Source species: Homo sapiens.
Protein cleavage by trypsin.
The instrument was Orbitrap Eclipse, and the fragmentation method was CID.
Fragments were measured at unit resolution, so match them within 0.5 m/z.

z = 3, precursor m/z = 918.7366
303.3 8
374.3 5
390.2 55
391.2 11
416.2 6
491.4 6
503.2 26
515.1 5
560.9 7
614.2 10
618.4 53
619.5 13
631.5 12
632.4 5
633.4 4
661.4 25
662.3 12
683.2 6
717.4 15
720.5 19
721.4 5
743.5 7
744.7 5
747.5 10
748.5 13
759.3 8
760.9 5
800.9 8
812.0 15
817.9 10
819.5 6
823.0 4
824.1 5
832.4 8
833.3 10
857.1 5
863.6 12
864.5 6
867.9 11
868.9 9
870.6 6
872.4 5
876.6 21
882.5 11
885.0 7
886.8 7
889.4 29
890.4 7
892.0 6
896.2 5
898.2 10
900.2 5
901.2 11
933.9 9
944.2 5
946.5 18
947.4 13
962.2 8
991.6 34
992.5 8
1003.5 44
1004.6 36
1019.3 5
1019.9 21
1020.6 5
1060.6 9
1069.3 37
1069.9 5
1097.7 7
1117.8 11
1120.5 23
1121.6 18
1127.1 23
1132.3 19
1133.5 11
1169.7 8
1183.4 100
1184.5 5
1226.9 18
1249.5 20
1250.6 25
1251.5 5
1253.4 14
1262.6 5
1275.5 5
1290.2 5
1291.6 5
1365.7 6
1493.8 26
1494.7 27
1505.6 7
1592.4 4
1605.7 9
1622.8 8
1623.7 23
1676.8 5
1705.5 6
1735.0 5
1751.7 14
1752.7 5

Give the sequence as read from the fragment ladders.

Precursor at m/z 918.7366 and 3+, hence neutral mass 2753.188 Da.

y ions, from the C-terminus, starting at water plus a proton (19.018):
y? 303.3: +284.3 = a gap consistent with F + H, or H + M(+15.99), or Q + R
y? 390.2: +86.9 = S
y? 503.2: +113.0 = L/I
y? 618.4: +115.2 = D
y? 717.4: +99.0 = V
y? 832.4: +115.0 = D
y? 889.4: +57.0 = G
y? 1003.5: +114.1 = tentatively N, or G + G
y? 1132.3: +128.8 = E
y? 1505.6: +373.3 = an unread stretch
Remaining mass between the last y ion and MH+: 1248.6 = an unread stretch

Starting from a proton (1.007), the b series reads from the N-terminus:
b? 661.4: +660.4 = an unread stretch
b? 748.5: +87.1 = S
b? 863.6: +115.1 = D
b? 991.6: +128.0 = Q
b? 1120.5: +128.9 = E
b? 1249.5: +129.0 = E
b? 1493.8: +244.3 = a gap consistent with D + E, or F + P, or L/I + M, or M(+15.99) + P
b? 1622.8: +129.0 = E
b? 1751.7: +128.9 = E

Combined: (660.4 Da)SDQEE(244.3 Da)EE(114.1 Da)GDVDLS(284.3 Da). These steps give only the mass of each gap. Read L as L or I.

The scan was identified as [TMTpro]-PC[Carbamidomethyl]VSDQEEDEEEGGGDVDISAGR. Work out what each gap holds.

660.4 Da is [TMTpro]-PC[Carbamidomethyl]V, whose residues add up to 660.359.
244.3 Da is DE, whose residues add up to 244.070.
114.1 Da is GG, whose residues add up to 114.043.
284.3 Da is AGR, whose residues add up to 284.160.
The whole peptide comes to 2753.189 Da, against 2753.188 measured.

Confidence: confident
Explained peaks: y3 303.3, a1 374.3, y4 390.2, y4 iso1 391.2, y5 503.2, y6 618.4, y6 iso1 619.5, y13++ 631.5, b3 661.4, b3 iso1 662.3, y7 717.4, a4 720.5, b10++ 747.5, b4 748.5, b11++ 812.0, y16++ 817.9, y8 832.4, b5 863.6, b5 iso1 864.5, y9-NH3 872.4, b12++ 876.6, y17++ 882.5, y9 889.4, y9 iso1 890.4, y10 or y18++ 946.5, b15++ 962.2, b6 991.6, b6 iso1 992.5, y11 1003.5, y11 iso1 1004.6, b16++ 1019.3, b17++ 1069.3, b7 1120.5, b7 iso1 1121.6, y12 1132.3, b19++ 1183.4, b20++ 1226.9, b8 1249.5, b10 1493.8, b10 iso1 1494.7, y15 1505.6, b11 1622.8, b12 1751.7, b12 iso1 1752.7